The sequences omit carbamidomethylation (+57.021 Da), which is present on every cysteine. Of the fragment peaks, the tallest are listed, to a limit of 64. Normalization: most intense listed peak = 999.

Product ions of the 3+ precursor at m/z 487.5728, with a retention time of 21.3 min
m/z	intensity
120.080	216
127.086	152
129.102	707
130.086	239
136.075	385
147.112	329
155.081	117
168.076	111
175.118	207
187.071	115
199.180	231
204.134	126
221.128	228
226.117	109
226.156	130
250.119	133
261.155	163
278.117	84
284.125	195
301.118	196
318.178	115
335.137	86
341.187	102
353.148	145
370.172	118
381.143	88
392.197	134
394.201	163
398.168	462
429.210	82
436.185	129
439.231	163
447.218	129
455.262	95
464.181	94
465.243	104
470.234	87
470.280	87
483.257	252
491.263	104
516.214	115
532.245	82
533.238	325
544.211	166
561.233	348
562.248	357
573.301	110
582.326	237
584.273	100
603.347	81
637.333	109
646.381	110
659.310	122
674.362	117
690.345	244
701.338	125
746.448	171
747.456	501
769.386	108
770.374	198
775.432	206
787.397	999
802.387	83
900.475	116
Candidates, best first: {"PGENYLPKDENGK": "almost certain, 99%"}
Modified residues: none
Molecular formula: C63H97N17O23
Intensity explained: 55%
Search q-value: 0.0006
Source protein: Estradiol 17 beta-dehydrogenase 5 (Akr1c6, P70694)
Residues whose order the peaks leave open: P1-G2
Peak assignments:
y7	787.397
y1-H2O	129.102
b4	398.168
immonium Y	136.075
y5	562.248
b5	561.233
y1	147.112
a5	533.238
y6	690.345
y1-NH3	130.086
y7-NH3	770.374
b3	284.125
b5-NH3	544.211
y7 2+	394.201
a2	127.086
int(PK)	226.156
y4	447.218
y2	204.134
a4	370.172
b2	155.081
y8	900.475
y3	318.178
int(GE)	187.071
y7-H2O	769.386
int(GENY)	464.181
b4-NH3	381.143
y4-H2O	429.210

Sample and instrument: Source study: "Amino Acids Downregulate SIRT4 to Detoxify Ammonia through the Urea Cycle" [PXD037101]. Sample species: Mus musculus. Conditions of this sample: material: liver; extract: carbamyl-lysine peptide immunoenrichment. Protease: trypsin. Acquisition: HCD on Orbitrap Fusion Lumos.